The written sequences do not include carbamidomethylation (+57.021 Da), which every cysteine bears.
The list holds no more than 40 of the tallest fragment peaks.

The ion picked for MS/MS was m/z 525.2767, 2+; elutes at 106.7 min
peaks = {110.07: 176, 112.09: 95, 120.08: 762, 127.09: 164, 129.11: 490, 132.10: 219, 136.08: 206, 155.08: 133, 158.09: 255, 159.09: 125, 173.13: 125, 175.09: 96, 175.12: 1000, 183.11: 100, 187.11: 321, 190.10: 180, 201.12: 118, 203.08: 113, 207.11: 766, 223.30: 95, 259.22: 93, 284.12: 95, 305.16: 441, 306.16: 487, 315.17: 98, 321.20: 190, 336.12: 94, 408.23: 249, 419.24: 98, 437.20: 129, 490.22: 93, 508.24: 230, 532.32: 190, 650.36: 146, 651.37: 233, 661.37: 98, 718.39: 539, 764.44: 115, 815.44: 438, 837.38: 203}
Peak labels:
| m/z | ion |
|---|---|
| 175.12 | y1 |
| 306.16 | y2 |
| 419.24 | y3 |
| 532.32 | y4 |
| 661.37 | y5 |
| 718.39 | y6 |
| 815.44 | y7 |
| 408.23 | y7 2+ |
| 158.09 | y1-NH3 |
| 207.11 | a2 |
| 127.09 | internal-PG-CO |
| 155.08 | internal-PG |
| 284.12 | internal-PGE |
| 112.09 | imm R-NH3 |
| 120.08 | imm F |
First choice: SFPGELLMR
How sure: 99%
Chemical formula: C47H76N12O13S | Theoretical neutral mass: 1048.5376 Da | Bond coverage: 7 of 8 | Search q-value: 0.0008 | Specificity: one end was not made by the enzyme | Order not fixed by the main ion series: S1-F2

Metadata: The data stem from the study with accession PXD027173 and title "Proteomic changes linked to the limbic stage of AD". Material from Homo sapiens was analysed. The sample: material: brain tissue, entorhinal cortex; clinical group: Alzheimer's disease (Braak stage III-IV); extract: NAS-d3 chemical acetylation, unenriched peptides (global proteome and acetylome). Proteins were cut into peptides with trypsin. Measured on Q Exactive HF (HCD).